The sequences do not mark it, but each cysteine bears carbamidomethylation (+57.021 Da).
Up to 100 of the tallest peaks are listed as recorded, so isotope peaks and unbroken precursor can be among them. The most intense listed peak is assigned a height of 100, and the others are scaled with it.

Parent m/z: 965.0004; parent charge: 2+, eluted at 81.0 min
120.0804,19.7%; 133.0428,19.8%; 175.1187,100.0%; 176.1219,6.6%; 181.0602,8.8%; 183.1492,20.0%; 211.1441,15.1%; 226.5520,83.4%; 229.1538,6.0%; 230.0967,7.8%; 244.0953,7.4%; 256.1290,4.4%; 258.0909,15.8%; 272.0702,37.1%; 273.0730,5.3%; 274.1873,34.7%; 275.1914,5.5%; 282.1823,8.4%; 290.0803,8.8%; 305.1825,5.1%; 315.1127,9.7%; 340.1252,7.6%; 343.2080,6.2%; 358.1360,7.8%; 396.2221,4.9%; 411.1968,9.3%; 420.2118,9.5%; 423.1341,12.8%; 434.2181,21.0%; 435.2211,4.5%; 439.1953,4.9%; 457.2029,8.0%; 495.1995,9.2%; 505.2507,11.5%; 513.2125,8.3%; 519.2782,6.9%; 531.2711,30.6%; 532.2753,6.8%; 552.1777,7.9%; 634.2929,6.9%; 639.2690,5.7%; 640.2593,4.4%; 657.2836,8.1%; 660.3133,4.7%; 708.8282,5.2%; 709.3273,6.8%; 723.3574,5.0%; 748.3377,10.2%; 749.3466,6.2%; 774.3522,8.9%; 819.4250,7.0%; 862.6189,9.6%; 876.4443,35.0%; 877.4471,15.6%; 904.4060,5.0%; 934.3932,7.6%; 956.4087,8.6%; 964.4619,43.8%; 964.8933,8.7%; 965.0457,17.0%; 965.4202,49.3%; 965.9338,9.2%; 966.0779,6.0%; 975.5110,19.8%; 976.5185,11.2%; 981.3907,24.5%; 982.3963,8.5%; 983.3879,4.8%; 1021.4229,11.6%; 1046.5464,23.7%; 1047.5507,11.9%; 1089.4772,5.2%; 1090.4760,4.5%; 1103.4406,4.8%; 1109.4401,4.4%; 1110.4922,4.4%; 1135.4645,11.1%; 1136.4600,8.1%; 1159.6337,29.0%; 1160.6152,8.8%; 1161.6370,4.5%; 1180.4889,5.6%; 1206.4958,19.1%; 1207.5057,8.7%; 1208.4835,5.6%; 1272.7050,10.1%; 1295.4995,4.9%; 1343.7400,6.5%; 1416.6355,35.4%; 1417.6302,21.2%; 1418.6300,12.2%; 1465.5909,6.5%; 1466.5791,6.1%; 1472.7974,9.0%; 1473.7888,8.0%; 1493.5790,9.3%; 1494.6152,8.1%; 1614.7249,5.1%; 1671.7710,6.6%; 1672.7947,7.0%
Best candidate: ENNVEAILAVGGGSVVDSAK
Confidence: 0.99
Next best: none close
PTMs: none
Molecular formula: C81H137N23O31
Calculated mass: 1927.9851 Da
Precursor error: +0.6 ppm
Explained intensity: 20%
Bonds covered: 13 of 19
Protein match: Fe-dependent oxidoreductase, alcohol dehydrogenase (Ferpe_1959, H9UER4)
Protein positions: 87-106
Taxon: Fervidobacterium pennivorans
Precursor neutral mass: 1927.986 Da
Order not fixed by the main ion series: E1-N2, G12-V15, S18-K20
Identified fragments:
876.4443 → y10
1159.6337 → y13
1046.5464 → y12
975.5110 → y11
877.4471 → y10 13C
1047.5507 → y12 13C
976.5185 → y11 13C
1272.7050 → y14
420.2118 → y4
1472.7974 → y16
657.2836 → b6
457.2029 → b4
1473.7888 → y16 13C
358.1360 → b3
340.1252 → b3-H2O
244.0953 → b2
819.4250 → y9
519.2782 → y5
1343.7400 → y15
639.2690 → b6-H2O
305.1825 → y3
439.1953 → b4-H2O
640.2593 → b6-NH3

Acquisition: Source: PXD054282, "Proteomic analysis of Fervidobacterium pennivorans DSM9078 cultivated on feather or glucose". The sample was taken from Fervidobacterium pennivorans DSM 9078. Conditions of this sample: strain: DSM 9078; genome: CP003260. Protein digestion was performed with trypsin. Analysis was carried out on Orbitrap Exploris 480.